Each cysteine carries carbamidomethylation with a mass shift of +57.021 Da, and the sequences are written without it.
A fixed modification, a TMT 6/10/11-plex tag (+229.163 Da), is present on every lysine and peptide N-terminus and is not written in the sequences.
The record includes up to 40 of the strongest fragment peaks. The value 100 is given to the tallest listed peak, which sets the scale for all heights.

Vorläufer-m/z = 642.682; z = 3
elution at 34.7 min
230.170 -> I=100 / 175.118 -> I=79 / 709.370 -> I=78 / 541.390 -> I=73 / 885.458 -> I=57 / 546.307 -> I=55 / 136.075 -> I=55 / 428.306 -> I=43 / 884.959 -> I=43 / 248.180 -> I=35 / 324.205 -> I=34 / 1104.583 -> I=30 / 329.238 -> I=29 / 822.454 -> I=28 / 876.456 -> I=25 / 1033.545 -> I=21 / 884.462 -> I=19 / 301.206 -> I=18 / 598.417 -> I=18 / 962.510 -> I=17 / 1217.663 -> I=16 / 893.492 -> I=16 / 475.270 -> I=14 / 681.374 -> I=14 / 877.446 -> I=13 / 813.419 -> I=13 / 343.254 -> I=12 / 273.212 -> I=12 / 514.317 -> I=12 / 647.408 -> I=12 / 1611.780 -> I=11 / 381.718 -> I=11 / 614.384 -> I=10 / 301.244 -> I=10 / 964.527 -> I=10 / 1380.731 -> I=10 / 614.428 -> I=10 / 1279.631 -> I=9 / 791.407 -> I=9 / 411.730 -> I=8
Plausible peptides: {"ASSAYLAAAEDKDR": "near certain, 99%"}
Modified residues: only the fixed ones | Formula: C77[13C]8H138N20[15N]2O28 | Matched intensity: 62% | Cleavages seen: 10 of 13 | Source protein: TBC1 domain family member 2A (TBC1D2, Q9BYX2) | Organism: Homo sapiens | Neutral mass: 1925.024 Da | Residues the ladder does not order: A9-E10, K12-D13
Assignments: 136.075 immonium Y, 175.118 y1, 230.170 tag ion, 273.212 a1, 301.206 b1, 324.205 y3++, 381.718 y4++, 475.270 b3, 546.307 b4, 647.408 y3, 681.374 a5, 709.370 b5, 813.419 y13++, 822.454 b6, 876.456 b13++, 893.492 b7, 962.510 y6, 964.527 b8, 1033.545 y7, 1104.583 y8, 1217.663 y9, 1279.631 b11, 1380.731 y10

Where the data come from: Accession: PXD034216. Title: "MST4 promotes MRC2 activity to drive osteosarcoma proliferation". Sample source (organism): Homo sapiens. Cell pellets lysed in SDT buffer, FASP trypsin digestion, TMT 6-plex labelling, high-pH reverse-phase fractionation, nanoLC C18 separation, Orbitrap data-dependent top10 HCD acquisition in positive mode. Sample conditions: strain: SaOS-2; material: osteosarcoma cells; tmt mix: MST4 overexpression and empty vector control, three replicates each. Protease: trypsin. Which instrument and fragmentation? Orbitrap Fusion and HCD.